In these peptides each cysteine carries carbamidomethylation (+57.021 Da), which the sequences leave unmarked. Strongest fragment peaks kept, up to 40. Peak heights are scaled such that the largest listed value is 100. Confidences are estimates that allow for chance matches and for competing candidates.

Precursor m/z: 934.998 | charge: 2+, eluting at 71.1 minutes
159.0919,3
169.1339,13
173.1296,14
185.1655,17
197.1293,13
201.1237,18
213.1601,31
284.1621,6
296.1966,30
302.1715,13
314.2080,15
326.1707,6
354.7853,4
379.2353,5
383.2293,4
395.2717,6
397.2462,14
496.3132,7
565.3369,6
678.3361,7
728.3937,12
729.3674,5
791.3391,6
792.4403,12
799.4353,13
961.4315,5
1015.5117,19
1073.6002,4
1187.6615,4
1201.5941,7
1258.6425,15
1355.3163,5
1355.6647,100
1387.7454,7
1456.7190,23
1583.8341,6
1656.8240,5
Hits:
- VLTVTPGWSEAYGLFTK (prob. 0.99)
PTMs: none; Chemical formula: C89H133N19O25; Explained intensity: 72%; Cleavages seen: 9 of 16; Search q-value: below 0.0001; Source protein: Thiamine-binding periplasmic protein (thiB, Q57BC4)
Fragment annotation:
* 159.0919 = immonium W
* 173.1296 = int. TV-CO
* 185.1655 = a2
* 201.1237 = int. TV
* 213.1601 = b2
* 284.1621 = int. TVT-H2O
* 296.1966 = b3-H2O
* 302.1715 = int. TVT
* 314.2080 = b3
* 496.3132 = b5-H2O
* 565.3369 = y5
* 678.3361 = y12^2+
* 728.3937 = y6
* 799.4353 = y7
* 1015.5117 = y9
* 1201.5941 = y10
* 1355.6647 = y12
* 1456.7190 = y13
* 1656.8240 = y15

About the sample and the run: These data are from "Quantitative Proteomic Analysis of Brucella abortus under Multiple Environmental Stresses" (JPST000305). Species of origin: Brucella abortus. Sample details: strain: 104-M; material: cells. Digest: trypsin. The peptides were measured on Q Exactive.